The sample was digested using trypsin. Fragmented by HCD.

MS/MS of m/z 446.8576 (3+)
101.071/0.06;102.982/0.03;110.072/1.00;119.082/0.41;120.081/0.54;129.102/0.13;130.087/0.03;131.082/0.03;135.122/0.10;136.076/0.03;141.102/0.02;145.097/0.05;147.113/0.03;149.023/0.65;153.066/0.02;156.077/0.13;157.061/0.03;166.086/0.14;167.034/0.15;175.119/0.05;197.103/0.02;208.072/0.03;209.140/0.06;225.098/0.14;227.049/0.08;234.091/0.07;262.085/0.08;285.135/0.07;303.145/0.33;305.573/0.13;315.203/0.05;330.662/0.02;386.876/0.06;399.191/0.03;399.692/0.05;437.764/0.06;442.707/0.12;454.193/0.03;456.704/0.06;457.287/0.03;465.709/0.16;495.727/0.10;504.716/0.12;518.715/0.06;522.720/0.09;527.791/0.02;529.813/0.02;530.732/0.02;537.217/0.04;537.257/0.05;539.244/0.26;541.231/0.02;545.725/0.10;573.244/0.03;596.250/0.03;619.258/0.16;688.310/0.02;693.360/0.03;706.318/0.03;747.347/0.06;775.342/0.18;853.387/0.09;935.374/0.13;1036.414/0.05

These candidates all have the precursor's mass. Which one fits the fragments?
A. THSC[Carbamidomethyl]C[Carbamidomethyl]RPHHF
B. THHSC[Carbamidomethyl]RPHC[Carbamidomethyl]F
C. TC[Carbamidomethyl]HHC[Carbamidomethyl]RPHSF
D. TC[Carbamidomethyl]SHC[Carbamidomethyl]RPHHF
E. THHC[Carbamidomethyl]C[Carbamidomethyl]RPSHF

Which one? D, TC[Carbamidomethyl]SHC[Carbamidomethyl]RPHHF. A count of matched b and y ions gives 8 for A, 2 for B, 4 for C, 11 for D and 5 for E.

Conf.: confident
What each peak is: y1 (166.086) | y2 (303.145) | y4 (537.257) | y5 (693.360) | y6 (853.387) | y7^2 (495.727) | y8^2 (539.244) | y9^2 (619.258) | b2 (262.085) | b8 (1036.414) | b8^2 (518.715) | y2-H2O (285.135) | y8-NH3^2 (530.732) | a2 (234.091) | internal-SH-CO (197.103) | internal-SH (225.098) | internal-SHC[Carbamidomethyl]R (541.231) | H immonium (110.072) | F immonium (120.081)